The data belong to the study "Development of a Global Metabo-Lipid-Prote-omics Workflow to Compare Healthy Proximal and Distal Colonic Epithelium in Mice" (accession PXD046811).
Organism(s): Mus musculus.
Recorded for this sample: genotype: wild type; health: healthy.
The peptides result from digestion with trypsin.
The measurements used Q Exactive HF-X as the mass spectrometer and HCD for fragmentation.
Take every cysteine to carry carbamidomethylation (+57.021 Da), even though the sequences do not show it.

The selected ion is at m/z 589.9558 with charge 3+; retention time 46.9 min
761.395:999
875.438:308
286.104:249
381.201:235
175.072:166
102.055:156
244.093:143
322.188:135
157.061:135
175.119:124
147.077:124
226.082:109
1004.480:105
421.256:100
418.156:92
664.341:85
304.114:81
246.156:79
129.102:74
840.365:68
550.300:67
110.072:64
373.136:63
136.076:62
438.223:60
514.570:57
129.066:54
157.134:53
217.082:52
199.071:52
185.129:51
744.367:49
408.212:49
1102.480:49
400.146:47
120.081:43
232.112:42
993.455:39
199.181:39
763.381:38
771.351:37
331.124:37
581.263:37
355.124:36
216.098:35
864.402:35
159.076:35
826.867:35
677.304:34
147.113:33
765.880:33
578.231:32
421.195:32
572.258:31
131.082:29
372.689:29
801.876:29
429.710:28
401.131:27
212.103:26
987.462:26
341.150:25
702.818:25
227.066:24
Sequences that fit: {"LIHEGGAHIYVCGDAR": 0.90}
Elemental formula: C76H118N24O23S
Share of listed intensity explained: 17%
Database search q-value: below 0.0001
From protein: NADPH--cytochrome P450 reductase (Por, P37040)
Order not shown by the fragments: E4-G5, G6-H8, C12-D14
Fragment assignments:
| m/z | ion |
|---|---|
| 102.055 | Imm-E |
| 110.072 | Imm-H |
| 136.076 | Imm-Y |
| 175.119 | y1 |
| 199.181 | a2 |
| 246.156 | y2 |
| 408.212 | b8++ |
| 514.570 | y14+++ |
| 550.300 | b5 |
| 578.231 | y5 |
| 677.304 | y6 |
| 702.818 | y13++ |
| 771.351 | y14++ |
| 840.365 | y7 |